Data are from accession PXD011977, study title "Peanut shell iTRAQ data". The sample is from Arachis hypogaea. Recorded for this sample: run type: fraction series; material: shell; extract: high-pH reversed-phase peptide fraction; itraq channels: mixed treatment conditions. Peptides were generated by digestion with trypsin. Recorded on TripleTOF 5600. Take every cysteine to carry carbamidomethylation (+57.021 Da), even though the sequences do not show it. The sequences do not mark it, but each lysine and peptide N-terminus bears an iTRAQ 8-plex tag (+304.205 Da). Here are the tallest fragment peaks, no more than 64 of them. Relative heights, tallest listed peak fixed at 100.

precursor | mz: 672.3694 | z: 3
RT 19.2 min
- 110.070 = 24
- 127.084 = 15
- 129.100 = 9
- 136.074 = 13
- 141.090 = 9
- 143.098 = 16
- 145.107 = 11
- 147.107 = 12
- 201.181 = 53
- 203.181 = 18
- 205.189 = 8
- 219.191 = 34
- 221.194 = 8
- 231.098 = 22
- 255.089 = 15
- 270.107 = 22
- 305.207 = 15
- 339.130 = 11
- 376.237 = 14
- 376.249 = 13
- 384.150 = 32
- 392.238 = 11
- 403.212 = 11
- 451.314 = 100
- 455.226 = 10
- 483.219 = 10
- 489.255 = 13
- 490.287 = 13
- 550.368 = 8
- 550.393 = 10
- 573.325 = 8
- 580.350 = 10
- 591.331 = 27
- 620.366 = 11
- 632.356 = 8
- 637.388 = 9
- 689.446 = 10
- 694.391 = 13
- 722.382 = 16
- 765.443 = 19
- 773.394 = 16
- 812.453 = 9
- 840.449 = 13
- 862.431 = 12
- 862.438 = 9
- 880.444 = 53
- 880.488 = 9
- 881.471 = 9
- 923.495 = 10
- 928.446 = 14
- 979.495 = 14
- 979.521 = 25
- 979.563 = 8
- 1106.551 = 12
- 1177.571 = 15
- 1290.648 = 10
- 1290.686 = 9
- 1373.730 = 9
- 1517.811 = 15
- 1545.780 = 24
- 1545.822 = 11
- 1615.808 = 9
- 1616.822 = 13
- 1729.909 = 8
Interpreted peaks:
b1: 376.249
y1: 451.314
b3: 490.287
b4-H2O: 573.325
y2: 580.350
b4: 591.331
y3: 694.391
b5: 722.382
y4: 765.443
b7-H2O: 862.438
b7: 880.444
y6: 923.495
b8: 979.521
Candidate: AGGTMTGVLSAANEK
Confidence: high, 99%
Modified residues: only the fixed ones; Elemental formula: C71[13C]14H147N23[15N]2O28S; Precursor mass error: -5.7 ppm; Cleavages seen: 11 of 14; Measured neutral mass: 2014.086 Da; Order taken from the database: T6-G7, S10-A11